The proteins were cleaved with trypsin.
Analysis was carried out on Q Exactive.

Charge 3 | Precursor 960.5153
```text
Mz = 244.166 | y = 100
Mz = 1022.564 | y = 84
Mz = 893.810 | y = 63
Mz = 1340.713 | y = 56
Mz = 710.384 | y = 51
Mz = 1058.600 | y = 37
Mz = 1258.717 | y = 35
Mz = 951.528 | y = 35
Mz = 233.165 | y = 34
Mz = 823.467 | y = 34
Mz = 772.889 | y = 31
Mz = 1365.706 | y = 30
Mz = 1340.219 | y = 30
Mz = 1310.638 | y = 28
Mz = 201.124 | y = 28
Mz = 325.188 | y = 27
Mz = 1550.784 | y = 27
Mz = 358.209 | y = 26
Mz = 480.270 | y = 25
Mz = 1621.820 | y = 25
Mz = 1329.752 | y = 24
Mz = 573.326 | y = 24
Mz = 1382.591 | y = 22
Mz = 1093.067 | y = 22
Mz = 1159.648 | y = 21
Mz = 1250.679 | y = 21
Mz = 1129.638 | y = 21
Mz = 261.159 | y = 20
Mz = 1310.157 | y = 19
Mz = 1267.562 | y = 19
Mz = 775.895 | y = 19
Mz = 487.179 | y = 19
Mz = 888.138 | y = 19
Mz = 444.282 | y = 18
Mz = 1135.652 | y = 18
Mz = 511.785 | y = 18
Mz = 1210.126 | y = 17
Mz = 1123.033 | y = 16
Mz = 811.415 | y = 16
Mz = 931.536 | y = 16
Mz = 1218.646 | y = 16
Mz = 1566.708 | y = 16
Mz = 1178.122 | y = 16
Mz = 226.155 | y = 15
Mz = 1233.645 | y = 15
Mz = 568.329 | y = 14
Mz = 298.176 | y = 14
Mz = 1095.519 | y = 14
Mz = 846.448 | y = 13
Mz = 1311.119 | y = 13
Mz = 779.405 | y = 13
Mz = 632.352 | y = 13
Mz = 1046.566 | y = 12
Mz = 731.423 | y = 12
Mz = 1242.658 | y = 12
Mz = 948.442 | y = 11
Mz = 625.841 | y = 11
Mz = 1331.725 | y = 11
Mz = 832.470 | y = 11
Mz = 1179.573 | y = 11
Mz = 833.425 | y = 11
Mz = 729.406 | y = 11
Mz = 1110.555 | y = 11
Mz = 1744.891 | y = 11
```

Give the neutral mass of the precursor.
(m/z − 1.00728) × 3 = 2878.524 Da.

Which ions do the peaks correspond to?
* 201.124 = b2
* 226.155 = y2-H2O
* 244.166 = y2
* 298.176 = b3
* 325.188 = PVQ internal
* 444.282 = y4
* 511.785 = y9^2
* 568.329 = y10^2
* 573.326 = y5
* 625.841 = y11^2
* 632.352 = PVQGLH internal
* 710.384 = y6
* 775.895 = y14^2
* 811.415 = y15^2
* 823.467 = y7
* 832.470 = b8
* 893.810 = y25^3
* 931.536 = b9
* 951.528 = y8
* 1022.564 = y9
* 1046.566 = b10
* 1093.067 = y20^2
* 1135.652 = y10
* 1159.648 = b11
* 1178.122 = y22^2
* 1210.126 = b23-NH3^2
* 1233.645 = y11-NH3
* 1250.679 = y11
* 1258.717 = b12
* 1329.752 = b13
* 1340.219 = y25^2
* 1340.713 = y25^2 iso1
* 1365.706 = y12
* 1550.784 = y14
* 1621.820 = y15
* 1744.891 = b17

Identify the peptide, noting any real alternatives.
- SLPVQGLHVDLVAGQDDIAQLHESLPK [very high]
Probable co-eluting peptide: LFC[Carbamidomethyl]TLGGNIHTVAIDGDFDDC[Carbamidomethyl]QALVK (3+, m/z 960.46): b2 261.159, y7 833.425, y8 948.442, y9 1095.519, y11 1267.562, y12 1382.591, y14 1566.708